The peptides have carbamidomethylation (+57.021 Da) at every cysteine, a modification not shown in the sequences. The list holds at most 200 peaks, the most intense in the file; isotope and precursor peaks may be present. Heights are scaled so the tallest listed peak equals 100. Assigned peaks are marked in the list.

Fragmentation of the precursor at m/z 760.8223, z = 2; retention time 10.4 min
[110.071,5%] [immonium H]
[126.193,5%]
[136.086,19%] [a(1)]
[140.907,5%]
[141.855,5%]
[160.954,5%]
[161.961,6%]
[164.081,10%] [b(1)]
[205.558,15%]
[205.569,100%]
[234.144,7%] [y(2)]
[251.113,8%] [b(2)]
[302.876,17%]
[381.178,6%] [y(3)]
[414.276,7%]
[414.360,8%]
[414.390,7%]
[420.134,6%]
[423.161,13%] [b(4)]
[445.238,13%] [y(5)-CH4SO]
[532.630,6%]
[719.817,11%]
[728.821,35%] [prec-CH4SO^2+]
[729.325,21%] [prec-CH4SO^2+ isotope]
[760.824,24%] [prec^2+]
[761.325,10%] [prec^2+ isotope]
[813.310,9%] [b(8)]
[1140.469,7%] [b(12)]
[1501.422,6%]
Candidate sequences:
#1 [Delta:H(2)C(2)]-HSGDFGADAQGAM[Oxidation]SK [low]
Observed mass: 1519.630 Da

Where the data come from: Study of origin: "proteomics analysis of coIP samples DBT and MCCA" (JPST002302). Species of origin: Mus musculus. Proteins were digested with trypsin. Mass spectrometer Q Exactive, fragmentation HCD.